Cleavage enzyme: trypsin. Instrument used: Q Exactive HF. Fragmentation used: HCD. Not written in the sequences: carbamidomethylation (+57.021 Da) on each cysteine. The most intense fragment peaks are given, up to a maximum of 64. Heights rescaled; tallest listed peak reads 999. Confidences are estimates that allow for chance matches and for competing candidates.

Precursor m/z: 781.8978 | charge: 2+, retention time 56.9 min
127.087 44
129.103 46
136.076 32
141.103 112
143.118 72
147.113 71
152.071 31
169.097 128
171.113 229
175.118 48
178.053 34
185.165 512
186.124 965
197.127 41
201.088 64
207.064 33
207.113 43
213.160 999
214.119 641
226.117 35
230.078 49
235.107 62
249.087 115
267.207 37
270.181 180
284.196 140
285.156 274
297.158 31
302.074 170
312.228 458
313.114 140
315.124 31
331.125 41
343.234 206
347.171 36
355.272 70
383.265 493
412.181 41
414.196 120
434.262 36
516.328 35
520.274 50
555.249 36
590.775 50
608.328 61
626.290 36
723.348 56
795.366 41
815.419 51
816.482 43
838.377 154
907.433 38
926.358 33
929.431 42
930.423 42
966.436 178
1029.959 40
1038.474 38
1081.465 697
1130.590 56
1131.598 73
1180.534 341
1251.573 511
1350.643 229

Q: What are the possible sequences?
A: VLVAVDQDDSSSSIK
How sure: confident
Alternative assignments: none

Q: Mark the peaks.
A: 147.113 (y1 +K), 434.262 (y4 +SSI), 608.328 (y6 +SS), 723.348 (y7 +D), 838.377 (y8 +D), 966.436 (y9 +Q), 1081.465 (y10 +D), 1180.534 (y11 +V), 590.775 (y11(2+)), 1251.573 (y12 +A), 626.290 (y12(2+)), 1350.643 (y13 +V), 213.160 (b2 +VL), 312.228 (b3 +V), 383.265 (b4 +A), 129.103 (y1-H2O), 185.165 (a2), 355.272 (a4), 143.118 (VA-CO internal), 171.113 (VA internal), 270.181 (VAV internal), 284.196 (LVA internal), 414.196 (AVDQ internal)

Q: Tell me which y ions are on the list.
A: y1, y4, y6, y7, y8, y9, y10, y11, y12 and y13.

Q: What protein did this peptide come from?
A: Universal stress protein UspA (BSQ49_08505, A0A3S6QVI4, Liquorilactobacillus hordei), residues 20 to 34.